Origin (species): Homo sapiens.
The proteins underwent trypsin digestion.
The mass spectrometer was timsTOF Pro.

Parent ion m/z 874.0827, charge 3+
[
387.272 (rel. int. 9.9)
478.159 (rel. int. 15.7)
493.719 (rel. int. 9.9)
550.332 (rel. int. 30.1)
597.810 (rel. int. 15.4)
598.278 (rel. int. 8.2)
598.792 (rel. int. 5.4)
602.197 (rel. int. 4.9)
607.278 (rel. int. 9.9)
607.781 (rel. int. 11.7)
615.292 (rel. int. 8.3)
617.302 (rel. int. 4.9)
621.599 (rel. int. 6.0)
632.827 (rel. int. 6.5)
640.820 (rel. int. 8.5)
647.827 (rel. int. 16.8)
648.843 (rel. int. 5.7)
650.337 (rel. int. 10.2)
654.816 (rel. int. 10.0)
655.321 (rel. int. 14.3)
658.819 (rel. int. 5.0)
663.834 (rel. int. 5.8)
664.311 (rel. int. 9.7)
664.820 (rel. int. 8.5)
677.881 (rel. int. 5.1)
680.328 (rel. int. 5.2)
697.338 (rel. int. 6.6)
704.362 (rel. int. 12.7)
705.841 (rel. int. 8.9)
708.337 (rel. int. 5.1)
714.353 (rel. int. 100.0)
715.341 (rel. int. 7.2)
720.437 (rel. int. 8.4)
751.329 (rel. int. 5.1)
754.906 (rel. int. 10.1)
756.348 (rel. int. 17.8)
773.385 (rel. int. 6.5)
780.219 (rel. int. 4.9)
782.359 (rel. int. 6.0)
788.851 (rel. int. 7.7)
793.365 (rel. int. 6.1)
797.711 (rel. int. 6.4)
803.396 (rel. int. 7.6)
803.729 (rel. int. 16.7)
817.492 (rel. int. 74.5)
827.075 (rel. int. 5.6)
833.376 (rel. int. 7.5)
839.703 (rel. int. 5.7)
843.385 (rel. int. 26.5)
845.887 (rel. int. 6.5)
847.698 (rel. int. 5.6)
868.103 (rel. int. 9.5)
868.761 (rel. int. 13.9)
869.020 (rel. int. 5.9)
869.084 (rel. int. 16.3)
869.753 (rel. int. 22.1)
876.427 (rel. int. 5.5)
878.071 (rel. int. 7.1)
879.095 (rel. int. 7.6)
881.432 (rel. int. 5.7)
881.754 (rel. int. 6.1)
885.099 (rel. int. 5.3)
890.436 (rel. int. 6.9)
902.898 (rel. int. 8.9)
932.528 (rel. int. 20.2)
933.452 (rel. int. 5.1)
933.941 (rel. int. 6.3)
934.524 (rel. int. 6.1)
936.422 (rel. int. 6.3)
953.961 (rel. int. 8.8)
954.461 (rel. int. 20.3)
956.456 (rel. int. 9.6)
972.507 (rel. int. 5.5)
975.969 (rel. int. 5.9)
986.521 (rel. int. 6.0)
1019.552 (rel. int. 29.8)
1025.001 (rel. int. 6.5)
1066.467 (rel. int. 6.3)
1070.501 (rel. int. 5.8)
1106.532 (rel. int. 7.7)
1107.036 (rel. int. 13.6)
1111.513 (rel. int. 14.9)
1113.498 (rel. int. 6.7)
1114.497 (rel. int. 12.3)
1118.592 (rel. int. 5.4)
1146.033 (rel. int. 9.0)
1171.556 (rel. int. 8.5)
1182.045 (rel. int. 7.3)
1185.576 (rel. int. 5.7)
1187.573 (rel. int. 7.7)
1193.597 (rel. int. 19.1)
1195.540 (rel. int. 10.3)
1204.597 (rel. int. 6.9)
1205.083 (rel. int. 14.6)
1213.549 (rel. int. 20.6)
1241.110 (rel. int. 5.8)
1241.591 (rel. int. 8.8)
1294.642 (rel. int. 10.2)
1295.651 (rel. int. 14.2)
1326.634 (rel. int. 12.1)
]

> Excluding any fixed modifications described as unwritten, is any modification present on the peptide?
Yes, as follows: propionamide on C14.

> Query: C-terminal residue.
R, that is, arginine.

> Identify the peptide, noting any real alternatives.
YNSHLVPEDGTLTC(+71.04)SDPGIYVLR, probability 0.90

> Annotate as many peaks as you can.
387.272  y3
550.332  y4
720.437  y6
817.492  y7
932.528  y8
1019.552  y9
1193.597  y10
1294.642  y11
647.827  y11^2
704.362  y12^2
953.961  y17^2
615.292  b5
714.353  b6
1213.549  b11
607.278  b11^2
1326.634  b12
697.338  b6-NH3
1195.540  b11-H2O
598.278  b11-H2O^2
654.816  b12-H2O^2
705.841  b13-NH3^2
868.103  parent-H2O^3
478.159  internal TC(+71.04)SD
607.781  b11^2 iso1
655.321  b12-H2O^2 iso1
1295.651  y11 iso1

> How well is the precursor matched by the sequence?
-14.4 ppm, based on a calculated m/z of 874.0952.

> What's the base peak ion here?
The peak at m/z 714.353 is the ion b6, which here means the first 6 residues (YNSHLV), charge 1+.

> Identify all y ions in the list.
y3, y4, y6, y7, y8, y9, y10, y11, y12 and y17.

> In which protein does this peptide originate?
SEC14-like protein 2 (SEC14L2, O76054), residues 342 to 364.